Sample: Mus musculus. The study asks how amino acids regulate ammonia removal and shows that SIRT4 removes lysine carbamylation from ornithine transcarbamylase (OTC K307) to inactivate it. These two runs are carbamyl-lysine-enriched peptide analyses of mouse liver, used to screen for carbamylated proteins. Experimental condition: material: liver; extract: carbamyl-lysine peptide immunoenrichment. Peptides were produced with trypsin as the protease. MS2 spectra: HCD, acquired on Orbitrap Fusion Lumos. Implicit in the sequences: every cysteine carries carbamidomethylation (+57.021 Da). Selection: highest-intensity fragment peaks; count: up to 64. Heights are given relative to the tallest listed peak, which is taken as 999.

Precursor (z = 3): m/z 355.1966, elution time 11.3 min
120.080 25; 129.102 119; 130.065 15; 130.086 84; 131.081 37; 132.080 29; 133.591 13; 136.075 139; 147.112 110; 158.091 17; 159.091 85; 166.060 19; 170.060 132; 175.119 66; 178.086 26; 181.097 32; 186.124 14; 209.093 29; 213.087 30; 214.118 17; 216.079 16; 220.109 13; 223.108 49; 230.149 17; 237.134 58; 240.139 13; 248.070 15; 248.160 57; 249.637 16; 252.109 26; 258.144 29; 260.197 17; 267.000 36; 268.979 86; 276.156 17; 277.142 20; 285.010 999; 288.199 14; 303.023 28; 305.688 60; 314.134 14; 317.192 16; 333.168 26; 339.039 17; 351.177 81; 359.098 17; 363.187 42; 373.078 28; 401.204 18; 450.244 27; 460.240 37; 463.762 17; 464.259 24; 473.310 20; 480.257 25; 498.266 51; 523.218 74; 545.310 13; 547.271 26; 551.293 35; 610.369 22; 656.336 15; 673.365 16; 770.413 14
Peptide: HRPQEQLR
Match probability: 90%
Modifications: none | Formula: C44H74N18O13 | Share of listed intensity explained: 6% | Neutral mass: 1062.568 Da | Order not shown by the fragments: E5-Q6
Assigned peaks:
158.091	y1-NH3
175.119	y1
276.156	b2-H2O
277.142	b2-NH3
288.199	y2
463.762	y7 2+
545.310	y4
656.336	y5-NH3
673.365	y5
770.413	y6